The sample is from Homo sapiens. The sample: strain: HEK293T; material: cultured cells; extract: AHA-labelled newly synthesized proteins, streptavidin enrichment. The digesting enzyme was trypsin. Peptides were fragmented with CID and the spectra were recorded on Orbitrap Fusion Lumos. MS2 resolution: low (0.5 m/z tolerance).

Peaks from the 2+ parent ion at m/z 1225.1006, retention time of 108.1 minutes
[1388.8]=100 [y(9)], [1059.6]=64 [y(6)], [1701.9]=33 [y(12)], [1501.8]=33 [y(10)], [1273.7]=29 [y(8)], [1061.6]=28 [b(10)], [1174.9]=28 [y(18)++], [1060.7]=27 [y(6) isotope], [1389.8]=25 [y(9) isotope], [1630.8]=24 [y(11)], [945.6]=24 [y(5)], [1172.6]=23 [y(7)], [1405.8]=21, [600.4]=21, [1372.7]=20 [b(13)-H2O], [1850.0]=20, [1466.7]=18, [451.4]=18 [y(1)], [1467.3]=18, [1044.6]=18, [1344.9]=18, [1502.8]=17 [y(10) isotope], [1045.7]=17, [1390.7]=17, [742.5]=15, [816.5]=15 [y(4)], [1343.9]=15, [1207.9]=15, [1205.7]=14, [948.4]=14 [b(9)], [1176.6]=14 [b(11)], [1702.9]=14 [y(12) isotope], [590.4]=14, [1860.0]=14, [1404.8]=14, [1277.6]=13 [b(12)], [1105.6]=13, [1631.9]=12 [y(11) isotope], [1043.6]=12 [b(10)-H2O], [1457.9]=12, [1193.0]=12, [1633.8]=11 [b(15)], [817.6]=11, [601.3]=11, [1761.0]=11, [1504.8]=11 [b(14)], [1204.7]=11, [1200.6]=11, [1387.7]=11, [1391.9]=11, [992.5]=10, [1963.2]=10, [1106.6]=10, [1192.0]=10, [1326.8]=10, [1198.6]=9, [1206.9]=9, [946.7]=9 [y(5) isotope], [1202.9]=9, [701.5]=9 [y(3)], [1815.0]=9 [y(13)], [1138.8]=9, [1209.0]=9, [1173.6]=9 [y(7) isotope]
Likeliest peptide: TAFDEAIAELDTLNEDSYK(+304.21) - confident
Elemental formula: C101[13C]7H166N22[15N]2O40; Calculated monoisotopic mass: 2448.1869 Da; Matched intensity: 58%; Backbone bonds with an ion: 13 of 18; Species: Homo sapiens; Neutral mass: 2448.187 Da